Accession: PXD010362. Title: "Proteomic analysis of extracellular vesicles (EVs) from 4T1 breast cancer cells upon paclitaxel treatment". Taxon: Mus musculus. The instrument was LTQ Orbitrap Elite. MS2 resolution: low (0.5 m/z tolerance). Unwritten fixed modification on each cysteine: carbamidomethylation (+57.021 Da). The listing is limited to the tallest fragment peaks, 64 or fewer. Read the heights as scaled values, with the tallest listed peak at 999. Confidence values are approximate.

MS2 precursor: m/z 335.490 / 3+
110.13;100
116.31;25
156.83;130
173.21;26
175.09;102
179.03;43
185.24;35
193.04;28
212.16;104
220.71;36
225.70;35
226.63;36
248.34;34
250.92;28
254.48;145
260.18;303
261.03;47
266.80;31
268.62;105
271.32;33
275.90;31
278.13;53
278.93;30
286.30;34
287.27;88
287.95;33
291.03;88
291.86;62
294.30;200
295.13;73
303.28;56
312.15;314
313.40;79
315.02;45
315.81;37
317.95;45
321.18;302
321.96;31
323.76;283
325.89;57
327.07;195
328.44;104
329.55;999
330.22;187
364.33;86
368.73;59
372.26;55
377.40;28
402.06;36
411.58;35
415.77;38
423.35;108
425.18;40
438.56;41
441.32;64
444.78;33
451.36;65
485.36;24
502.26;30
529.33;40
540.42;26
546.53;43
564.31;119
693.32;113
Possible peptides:
- (-h2o)-EDHSLEHR [almost certain]
Protein: Gamma-aminobutyric acid receptor-associated protein-like 2 (Gabarapl2, P60521)
Organism: Mus musculus
Observed mass: 1003.448 Da
Order taken from the database: E1-D2
Fragment ions: precursor-H2O 3+ at 329.55 | y2 at 312.15 | y6 3+ at 260.18 | y5 2+ at 321.18 | y2-H2O at 294.30 | y2 2+ at 156.83 | b5 at 564.31 | b6 at 693.32 | y3-H2O at 423.35 | y1 at 175.09 | imm(H) at 110.13 | b3 at 364.33 | b4 at 451.36 | y3 at 441.32